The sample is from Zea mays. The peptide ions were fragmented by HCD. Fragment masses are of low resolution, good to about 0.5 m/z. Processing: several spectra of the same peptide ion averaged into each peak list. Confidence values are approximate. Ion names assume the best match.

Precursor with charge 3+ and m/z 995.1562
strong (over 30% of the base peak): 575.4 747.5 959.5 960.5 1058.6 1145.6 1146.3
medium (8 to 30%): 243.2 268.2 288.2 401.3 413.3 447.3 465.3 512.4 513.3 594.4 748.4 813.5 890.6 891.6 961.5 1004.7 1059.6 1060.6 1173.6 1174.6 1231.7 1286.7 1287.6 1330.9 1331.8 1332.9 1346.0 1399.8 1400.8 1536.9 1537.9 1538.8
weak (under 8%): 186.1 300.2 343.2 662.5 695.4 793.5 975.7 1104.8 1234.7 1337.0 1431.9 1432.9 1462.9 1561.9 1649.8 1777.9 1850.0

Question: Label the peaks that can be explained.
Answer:
ion	m/z
y5	447.3
y7 +AG	575.4
y7^2	288.2
y9 +GD	747.5
y11 +PD	959.5
y12 +V	1058.6
y13 +D	1173.6
y14 +L	1286.7
y15 +L	1399.8
y16 +H	1536.9
y18 +LQ	1777.9
y23^2	1145.6
b4	465.3
b5 +E	594.4
b6 +T	695.4
b23-H2O^2	1231.7
y9 isotope	748.4
y11 isotope	960.5
y12 isotope	1059.6
y13 isotope	1174.6
y14 isotope	1287.6
y15 isotope	1400.8

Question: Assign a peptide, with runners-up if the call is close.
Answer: M[Oxidation]FGLETPLMVALQHLLDVPDGDAGAGGDK (secure)